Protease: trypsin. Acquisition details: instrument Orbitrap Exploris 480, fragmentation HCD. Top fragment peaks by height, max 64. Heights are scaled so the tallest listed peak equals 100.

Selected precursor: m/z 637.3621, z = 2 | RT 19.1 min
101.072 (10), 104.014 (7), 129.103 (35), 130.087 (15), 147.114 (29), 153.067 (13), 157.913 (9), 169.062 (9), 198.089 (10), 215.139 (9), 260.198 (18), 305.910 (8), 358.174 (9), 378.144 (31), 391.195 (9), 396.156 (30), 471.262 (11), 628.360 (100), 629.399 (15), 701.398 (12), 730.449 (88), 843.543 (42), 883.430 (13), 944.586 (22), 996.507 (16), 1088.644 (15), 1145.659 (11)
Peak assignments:
p-H2O 2+	628.360
y6	730.449
y7	843.543
y1-H2O	129.103
y1	147.114
y8	944.586
y2	260.198
b10-H2O	996.507
y1-NH3	130.087
y5	629.399
y10	1088.644
b9-H2O	883.430
y11	1145.659
internal ITQQ	471.262
a1	101.072
internal TI	215.139
internal TQQ	358.174
b2-NH3	169.062
Match: QGGSTITQQIIK
Conf.: secure
Modified residues: none
Error: +4.6 ppm
Share of listed intensity explained: 78%
Stretches of unproven order: G3-S4, Q8-I10